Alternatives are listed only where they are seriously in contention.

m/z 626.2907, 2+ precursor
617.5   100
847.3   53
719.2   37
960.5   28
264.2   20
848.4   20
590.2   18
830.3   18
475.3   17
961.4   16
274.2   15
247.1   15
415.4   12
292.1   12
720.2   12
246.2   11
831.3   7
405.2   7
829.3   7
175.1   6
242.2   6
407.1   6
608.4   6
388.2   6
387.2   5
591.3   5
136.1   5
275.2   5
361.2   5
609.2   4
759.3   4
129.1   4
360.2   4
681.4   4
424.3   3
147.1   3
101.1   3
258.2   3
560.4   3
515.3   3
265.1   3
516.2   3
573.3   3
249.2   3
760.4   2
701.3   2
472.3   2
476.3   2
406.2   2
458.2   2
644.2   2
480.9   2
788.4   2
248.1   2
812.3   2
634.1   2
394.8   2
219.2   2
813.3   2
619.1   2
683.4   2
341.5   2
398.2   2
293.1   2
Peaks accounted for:
175.1 y1 +R
361.2 y2 +W
475.3 y3 +N
590.2 y4 +D
719.2 y5 +E
360.2 y5(2+)
847.3 y6 +Q
424.3 y6(2+)
960.5 y7 +I
480.9 y7(2+)
292.1 b2 +QY
405.2 b3 +I
458.2 y3-NH3
573.3 y4-NH3
701.3 y5-H2O
829.3 y6-H2O
830.3 y6-NH3
415.4 y6-H2O(2+)
274.2 b2-H2O
387.2 b3-H2O
388.2 b3-NH3
515.3 b4-H2O
644.2 b5-H2O
759.3 b6-H2O
101.1 a1
264.2 a2
617.5 p-H2O(2+)
136.1 immonium Y
406.2 b3+i
476.3 y3+i
591.3 y4+i
720.2 y5+i
831.3 y6-NH3+i
848.4 y6+i
961.4 y7+i
Top hit: QYIQEDNWR
Certainty: secure, 99%
Alternatives: nothing close
Elemental formula: C55H78N16O18; Calculated monoisotopic mass: 1250.5680 Da; Explained intensity: 82%; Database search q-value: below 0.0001; Source protein: Ubiquitin carboxyl-terminal hydrolase 28 (Usp28, Q5I043); Position in protein: 685-693; Taxon: Mus musculus

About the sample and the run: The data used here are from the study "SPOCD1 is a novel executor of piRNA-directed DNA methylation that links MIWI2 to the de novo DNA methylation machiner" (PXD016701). Sample from Mus musculus. Experimental condition: material: foetal testis; time: embryonic day 16.5; genotype: wild type; treatment: benzonase; extract: anti-HA immunoprecipitation. The digesting enzyme was trypsin. The instrument in this experiment was Orbitrap Fusion Lumos; ions were fragmented by HCD. Fragments were measured at unit resolution, so match them within 0.5 m/z.